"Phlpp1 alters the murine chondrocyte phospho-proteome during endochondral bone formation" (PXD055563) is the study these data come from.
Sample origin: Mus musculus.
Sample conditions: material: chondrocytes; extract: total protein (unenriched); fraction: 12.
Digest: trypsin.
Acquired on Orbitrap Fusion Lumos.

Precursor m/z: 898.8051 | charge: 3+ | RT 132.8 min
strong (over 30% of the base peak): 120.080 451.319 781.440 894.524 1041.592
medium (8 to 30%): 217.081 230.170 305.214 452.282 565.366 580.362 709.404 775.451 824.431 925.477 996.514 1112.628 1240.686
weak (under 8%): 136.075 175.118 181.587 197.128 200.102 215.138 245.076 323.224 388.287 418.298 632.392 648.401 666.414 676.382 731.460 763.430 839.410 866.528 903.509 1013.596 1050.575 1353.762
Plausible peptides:
1. (+304.21)-FLTDLFAQLTDEATDEEK(+304.21) (confidence 0.99)
Error: +0.1 ppm | Explained intensity: 85% | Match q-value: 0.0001 | Protein: Serine/threonine-protein phosphatase 4 regulatory subunit 3A (Ppp4r3a, Q6P2K6) | Species: Mus musculus | Precursor neutral mass: 2693.393 Da | Order not fixed by the main ion series: T10-E12
Peak assignments: 451.319 -> y1, 580.362 -> y2, 709.404 -> y3, 824.431 -> y4, 925.477 -> y5, 996.514 -> y6, 452.282 -> b1, 565.366 -> b2, 666.414 -> b3, 781.440 -> b4, 894.524 -> b5, 1041.592 -> b6, 1112.628 -> b7, 1240.686 -> b8, 1353.762 -> b9, 648.401 -> b3-H2O, 763.430 -> b4-H2O, 866.528 -> a5, 1013.596 -> a6, 197.128 -> int LT-H2O, 200.102 -> int AQ, 215.138 -> int LT, 217.081 -> int TD, 245.076 -> int DE, 120.080 -> immonium F, 305.214 -> tag ion